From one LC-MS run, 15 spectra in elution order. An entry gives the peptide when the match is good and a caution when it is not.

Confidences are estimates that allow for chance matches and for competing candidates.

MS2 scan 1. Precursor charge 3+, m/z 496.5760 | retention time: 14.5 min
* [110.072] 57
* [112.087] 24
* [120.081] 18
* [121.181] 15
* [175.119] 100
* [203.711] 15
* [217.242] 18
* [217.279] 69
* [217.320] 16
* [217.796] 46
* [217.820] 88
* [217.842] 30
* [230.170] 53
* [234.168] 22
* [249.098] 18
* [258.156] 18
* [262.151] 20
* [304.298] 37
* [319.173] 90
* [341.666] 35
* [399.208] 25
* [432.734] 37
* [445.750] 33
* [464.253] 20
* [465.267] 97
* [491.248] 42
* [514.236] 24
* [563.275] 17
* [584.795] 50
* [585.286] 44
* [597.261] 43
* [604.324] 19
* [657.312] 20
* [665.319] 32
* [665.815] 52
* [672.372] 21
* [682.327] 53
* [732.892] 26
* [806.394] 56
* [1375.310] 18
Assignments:
175.119: y1
262.151: y2
399.208: y3
514.236: y4
682.327: y6
341.666: y6^2
491.248: b2
604.324: b3
806.394: b5
110.072: immonium H
112.087: immonium R-NH3
230.170: tag ion
Interpretation: (tmt)-TC(cam)LSDPADHSR (prob. 0.98)
Formula: C57[13C]4H99N18[15N]O22S
Calculated monoisotopic mass: 1486.7037 Da
Error: +1.6 ppm
From protein: Zinc finger FYVE domain-containing protein (Zfyve9, A6JYW0)

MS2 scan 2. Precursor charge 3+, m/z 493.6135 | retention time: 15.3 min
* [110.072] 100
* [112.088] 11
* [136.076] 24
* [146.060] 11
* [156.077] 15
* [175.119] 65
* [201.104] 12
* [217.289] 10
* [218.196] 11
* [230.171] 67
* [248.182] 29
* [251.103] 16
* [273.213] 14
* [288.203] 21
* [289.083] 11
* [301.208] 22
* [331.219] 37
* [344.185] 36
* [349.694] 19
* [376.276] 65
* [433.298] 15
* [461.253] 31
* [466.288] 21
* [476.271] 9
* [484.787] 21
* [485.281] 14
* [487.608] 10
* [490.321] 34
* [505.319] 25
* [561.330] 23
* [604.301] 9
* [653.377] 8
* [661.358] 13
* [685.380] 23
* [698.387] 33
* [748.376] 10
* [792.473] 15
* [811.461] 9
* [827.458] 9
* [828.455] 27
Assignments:
376.276: y1
505.319: y2
792.473: y5
344.185: b4^2
487.608: precursor-H2O^3
112.088: immonium R-NH3
230.171: tag ion
Interpretation: (tmt)-RDADSSIEK(tmt) (prob. 0.60); else another sequence or form (prob. 0.40)

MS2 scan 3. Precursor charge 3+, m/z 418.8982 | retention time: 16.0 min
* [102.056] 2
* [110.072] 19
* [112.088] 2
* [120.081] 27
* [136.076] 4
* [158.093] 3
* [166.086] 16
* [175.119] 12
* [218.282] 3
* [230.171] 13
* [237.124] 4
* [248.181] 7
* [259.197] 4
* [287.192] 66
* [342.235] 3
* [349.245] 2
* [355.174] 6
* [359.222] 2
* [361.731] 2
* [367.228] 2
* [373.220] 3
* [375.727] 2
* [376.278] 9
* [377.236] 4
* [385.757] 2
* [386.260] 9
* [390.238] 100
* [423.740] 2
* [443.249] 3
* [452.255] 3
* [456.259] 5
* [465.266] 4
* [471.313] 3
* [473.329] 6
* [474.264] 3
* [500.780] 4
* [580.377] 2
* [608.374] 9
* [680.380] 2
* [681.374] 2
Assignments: no ion series assigned
Interpretation: unassigned

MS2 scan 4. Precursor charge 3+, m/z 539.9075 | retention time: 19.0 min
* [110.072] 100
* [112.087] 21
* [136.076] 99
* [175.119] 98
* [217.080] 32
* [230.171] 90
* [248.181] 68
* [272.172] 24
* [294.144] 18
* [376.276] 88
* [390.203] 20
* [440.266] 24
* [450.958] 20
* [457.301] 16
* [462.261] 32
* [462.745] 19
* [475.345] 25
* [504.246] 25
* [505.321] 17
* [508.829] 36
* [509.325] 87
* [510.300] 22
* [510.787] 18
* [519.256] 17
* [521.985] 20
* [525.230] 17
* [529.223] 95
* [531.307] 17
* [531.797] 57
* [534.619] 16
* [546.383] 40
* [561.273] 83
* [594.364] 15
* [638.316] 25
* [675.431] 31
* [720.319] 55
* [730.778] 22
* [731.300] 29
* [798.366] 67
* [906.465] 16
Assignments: no ion series assigned
Interpretation: unidentified

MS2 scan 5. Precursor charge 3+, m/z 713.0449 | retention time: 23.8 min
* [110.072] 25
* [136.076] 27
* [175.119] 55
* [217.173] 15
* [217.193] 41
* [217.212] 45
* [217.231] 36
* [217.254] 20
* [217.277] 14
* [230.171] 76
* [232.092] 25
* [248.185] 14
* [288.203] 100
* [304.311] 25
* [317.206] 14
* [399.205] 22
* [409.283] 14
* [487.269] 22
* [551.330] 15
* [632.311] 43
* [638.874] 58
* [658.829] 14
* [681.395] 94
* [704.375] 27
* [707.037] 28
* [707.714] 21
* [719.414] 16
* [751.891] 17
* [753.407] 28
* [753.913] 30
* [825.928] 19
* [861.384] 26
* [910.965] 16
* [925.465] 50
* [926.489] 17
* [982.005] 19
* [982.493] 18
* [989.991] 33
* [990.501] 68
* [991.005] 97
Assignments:
175.119: y1
288.203: y2
638.874: y9^2
753.407: y11^2
910.965: y14^2
317.206: b1
632.311: b4
861.384: b6
925.465: b13^2
982.005: b14^2
707.037: precursor-H2O^3
230.171: tag ion
753.913: y11^2+i
Interpretation: (tmt)-SEADNDK(tmt)NSTISELR (prob. 0.60); else another sequence or form (prob. 0.40)

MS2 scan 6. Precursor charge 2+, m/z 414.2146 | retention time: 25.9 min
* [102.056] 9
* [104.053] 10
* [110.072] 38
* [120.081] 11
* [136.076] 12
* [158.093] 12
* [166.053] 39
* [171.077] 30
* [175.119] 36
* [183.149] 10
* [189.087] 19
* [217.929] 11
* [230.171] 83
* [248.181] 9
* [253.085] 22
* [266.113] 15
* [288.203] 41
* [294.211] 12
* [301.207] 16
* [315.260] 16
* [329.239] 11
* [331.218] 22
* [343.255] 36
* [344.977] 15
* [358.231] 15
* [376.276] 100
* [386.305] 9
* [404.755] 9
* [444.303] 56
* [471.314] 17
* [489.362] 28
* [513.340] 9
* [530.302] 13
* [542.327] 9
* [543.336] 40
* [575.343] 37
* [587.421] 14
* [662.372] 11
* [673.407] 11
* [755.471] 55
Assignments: no ion series assigned
Interpretation: no reliable match

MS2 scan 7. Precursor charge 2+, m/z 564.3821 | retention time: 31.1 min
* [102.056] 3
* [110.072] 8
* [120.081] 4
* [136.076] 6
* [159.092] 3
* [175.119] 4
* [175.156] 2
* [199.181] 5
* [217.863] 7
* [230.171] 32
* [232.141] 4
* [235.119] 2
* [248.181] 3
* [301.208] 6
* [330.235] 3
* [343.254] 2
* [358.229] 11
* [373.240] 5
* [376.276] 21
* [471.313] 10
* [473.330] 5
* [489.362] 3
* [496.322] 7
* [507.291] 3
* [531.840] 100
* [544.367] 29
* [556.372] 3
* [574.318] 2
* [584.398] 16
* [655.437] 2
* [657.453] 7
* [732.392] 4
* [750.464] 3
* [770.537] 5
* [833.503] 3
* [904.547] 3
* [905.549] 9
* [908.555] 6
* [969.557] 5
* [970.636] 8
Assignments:
376.276: y1
473.330: y2
544.367: y3
301.208: b1
584.398: b4
655.437: b5
230.171: tag ion
Interpretation: (tmt)-AALVAPK(tmt) (prob. 0.35); else (tmt)-AAVLAPK(tmt) (prob. 0.15); else another sequence or form (prob. 0.50)

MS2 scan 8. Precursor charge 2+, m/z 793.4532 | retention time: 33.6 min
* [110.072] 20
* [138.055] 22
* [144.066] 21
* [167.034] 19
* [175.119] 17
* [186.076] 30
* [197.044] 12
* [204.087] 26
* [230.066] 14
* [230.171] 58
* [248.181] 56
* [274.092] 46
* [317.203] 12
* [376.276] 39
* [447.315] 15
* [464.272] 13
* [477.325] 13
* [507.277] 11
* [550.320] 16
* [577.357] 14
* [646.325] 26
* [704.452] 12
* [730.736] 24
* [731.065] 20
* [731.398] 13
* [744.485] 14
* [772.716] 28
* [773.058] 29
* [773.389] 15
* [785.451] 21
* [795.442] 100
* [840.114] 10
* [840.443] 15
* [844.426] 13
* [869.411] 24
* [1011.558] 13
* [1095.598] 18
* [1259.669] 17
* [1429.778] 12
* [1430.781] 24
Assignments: no ion series assigned
Interpretation: none found

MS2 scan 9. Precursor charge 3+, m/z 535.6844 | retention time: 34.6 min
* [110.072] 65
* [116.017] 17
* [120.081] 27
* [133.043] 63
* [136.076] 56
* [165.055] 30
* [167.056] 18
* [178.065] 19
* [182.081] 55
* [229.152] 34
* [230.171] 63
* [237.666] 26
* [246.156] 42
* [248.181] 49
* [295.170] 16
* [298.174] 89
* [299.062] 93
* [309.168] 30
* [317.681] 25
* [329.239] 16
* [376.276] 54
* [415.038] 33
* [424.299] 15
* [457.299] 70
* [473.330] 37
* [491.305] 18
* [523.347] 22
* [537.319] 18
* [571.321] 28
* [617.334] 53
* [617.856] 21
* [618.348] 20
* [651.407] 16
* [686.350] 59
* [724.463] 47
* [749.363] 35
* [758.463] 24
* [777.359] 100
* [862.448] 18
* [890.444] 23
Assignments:
376.276: y1
758.463: y5
424.299: b3^2
120.081: immonium F
230.171: tag ion
Interpretation: (tmt)-FIK(tmt)PGVEK(tmt) (prob. 0.15); else (tmt)-VDLK(tmt)AFPK(tmt) (prob. 0.15); else another sequence or form (prob. 0.70)

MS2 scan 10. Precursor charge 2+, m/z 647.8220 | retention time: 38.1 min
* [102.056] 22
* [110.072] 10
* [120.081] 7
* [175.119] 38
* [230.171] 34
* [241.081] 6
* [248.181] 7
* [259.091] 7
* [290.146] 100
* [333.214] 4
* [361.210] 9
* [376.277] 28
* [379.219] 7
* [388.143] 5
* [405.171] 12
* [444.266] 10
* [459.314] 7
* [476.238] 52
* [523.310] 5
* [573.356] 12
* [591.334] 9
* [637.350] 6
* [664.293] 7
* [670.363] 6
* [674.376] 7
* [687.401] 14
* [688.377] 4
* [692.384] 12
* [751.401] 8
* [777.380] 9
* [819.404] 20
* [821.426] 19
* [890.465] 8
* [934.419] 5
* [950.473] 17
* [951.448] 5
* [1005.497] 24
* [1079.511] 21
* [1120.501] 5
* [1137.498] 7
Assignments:
175.119: y1
688.377: y6
819.404: y7
934.419: y8
361.210: b1
476.238: b2
664.293: b4
1120.501: b8
333.214: a1
230.171: tag ion
Interpretation: (tmt)-MDMGRGGWR (prob. 0.70); else another sequence or form (prob. 0.30)
Likely co-fragmented peptide: (tmt)-VDFTEEEINNM(ox)K(tmt), 3+, precursor 648.33. Ions: y1 376.277, b2 444.266, y2 523.310, b3 591.334, y3 637.350, b4 692.384, y4 751.401, b5 821.426, b6 950.473, b7 1079.511

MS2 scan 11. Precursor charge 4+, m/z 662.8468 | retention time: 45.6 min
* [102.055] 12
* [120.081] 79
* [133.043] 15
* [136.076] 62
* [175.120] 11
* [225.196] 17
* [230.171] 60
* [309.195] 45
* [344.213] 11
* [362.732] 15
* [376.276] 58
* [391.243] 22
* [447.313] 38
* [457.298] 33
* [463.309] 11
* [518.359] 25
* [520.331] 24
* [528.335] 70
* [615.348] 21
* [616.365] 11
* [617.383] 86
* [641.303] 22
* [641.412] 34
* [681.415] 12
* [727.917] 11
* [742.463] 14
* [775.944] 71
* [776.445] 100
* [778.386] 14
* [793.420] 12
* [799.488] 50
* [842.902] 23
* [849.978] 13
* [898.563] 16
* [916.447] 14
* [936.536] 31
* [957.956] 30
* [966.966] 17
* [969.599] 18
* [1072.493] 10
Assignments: no ion series assigned
Interpretation: unassigned
Part of the spectrum fits: (tmt)-NIAITGVAYTSEC(cam)FPC(cam)K(tmt)PGTYAAK(tmt), 5+, precursor 662.16. Ions: y1 376.276, y2 447.313, b2 457.298, b3 528.335, y4 681.415, b5 742.463, b6 799.488, y7 936.536, b8 969.599

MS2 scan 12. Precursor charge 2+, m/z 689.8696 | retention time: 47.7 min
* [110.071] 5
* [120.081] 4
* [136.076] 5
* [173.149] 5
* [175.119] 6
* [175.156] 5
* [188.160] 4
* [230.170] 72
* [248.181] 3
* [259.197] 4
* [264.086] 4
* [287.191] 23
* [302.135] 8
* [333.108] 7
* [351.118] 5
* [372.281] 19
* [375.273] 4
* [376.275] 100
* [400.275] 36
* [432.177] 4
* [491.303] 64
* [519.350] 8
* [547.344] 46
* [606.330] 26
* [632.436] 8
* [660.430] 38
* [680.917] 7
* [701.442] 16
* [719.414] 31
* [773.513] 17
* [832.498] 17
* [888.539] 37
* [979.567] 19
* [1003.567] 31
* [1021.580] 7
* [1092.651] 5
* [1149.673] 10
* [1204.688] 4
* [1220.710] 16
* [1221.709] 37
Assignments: no ion series assigned
Interpretation: unknown
Part of the spectrum fits: (tmt)-GLFIIDDK(tmt), 2+, precursor 689.92. Ions: y1 376.275, b2 400.275, y2 491.303, b3 547.344, y3 606.330, b4 660.430, y4 719.414, b5 773.513, y5 832.498, b6 888.539, y6 979.567, b7 1003.567, y7 1092.651

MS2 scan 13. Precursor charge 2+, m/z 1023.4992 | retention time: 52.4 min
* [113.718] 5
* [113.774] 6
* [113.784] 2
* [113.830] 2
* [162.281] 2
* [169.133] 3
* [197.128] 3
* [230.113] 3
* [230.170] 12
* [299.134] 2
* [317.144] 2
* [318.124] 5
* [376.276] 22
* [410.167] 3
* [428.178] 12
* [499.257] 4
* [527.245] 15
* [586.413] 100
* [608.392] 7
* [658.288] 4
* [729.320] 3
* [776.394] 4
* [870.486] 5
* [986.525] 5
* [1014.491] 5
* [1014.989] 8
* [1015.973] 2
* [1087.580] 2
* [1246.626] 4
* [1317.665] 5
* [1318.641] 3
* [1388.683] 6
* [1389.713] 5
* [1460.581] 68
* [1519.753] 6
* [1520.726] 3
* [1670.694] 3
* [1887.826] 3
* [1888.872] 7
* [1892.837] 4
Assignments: no ion series assigned
Interpretation: no peptide assigned

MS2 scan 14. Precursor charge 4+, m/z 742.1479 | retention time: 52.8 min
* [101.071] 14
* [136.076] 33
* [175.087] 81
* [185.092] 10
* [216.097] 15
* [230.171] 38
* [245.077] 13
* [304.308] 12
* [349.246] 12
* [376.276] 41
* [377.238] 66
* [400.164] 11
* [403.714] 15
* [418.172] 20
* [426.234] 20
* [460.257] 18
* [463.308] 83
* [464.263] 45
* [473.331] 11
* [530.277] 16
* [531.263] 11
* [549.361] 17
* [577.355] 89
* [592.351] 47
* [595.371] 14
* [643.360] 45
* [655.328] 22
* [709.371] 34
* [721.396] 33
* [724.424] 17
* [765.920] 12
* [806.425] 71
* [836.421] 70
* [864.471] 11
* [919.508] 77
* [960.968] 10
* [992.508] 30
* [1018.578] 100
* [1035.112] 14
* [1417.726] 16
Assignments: no ion series assigned
Interpretation: unassigned

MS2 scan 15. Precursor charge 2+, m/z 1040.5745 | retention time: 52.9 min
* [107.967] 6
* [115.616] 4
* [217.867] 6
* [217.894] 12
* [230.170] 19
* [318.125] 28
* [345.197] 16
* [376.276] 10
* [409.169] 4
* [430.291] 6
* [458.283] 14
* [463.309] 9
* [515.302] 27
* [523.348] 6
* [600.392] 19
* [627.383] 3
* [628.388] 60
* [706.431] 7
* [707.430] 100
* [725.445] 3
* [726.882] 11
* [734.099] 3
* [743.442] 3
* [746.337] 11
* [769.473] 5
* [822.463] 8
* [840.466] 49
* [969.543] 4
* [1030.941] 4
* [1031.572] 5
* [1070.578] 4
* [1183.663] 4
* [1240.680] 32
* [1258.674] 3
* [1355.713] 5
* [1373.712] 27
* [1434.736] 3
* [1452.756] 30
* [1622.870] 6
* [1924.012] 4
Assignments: no ion series assigned
Interpretation: no confident match

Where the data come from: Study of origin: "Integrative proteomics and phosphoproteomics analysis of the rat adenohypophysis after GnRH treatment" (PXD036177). This sample is of Rattus norvegicus origin. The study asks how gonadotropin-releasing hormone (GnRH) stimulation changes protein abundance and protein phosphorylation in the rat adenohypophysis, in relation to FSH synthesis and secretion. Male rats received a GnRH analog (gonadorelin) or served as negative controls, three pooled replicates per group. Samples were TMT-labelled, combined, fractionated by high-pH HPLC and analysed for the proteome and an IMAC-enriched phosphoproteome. The sample: material: adenohypophysis; multiplexed conditions: negative control and GnRH (gonadorelin) treated. For digestion, trypsin was used. Instrument: Q Exactive HF; fragmentation: HCD.